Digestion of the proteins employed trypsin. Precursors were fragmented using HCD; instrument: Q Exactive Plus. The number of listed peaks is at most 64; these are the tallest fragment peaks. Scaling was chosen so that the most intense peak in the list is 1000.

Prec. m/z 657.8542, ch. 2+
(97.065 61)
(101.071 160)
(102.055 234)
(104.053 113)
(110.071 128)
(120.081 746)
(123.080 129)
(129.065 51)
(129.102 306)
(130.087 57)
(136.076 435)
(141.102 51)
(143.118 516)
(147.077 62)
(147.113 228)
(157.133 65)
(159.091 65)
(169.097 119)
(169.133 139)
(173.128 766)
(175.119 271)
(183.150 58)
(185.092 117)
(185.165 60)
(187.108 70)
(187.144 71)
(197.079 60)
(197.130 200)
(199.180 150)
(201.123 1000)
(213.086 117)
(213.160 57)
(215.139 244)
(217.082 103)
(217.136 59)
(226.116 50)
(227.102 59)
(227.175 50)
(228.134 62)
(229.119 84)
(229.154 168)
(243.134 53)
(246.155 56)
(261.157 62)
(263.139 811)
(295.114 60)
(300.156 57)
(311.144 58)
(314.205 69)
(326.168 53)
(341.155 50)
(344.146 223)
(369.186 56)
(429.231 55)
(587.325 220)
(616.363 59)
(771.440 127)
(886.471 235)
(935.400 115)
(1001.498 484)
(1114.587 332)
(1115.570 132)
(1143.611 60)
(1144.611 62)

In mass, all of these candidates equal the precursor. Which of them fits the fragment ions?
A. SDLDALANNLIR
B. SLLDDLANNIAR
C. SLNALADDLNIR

Candidate B: SLLDDLANNIAR. Match counts for b and y ions: 1 for A, 10 for B and 3 for C.

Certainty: 0.99
Assignments:
mz,ion
175.119,y(1)
246.155,y(2)
587.325,y(5)
771.440,y(7)
886.471,y(8)
1001.498,y(9)
1114.587,y(10)
201.123,b(2)
314.205,b(3)
429.231,b(4)
173.128,a(2)
300.156,int. DLA
344.146,int. LDD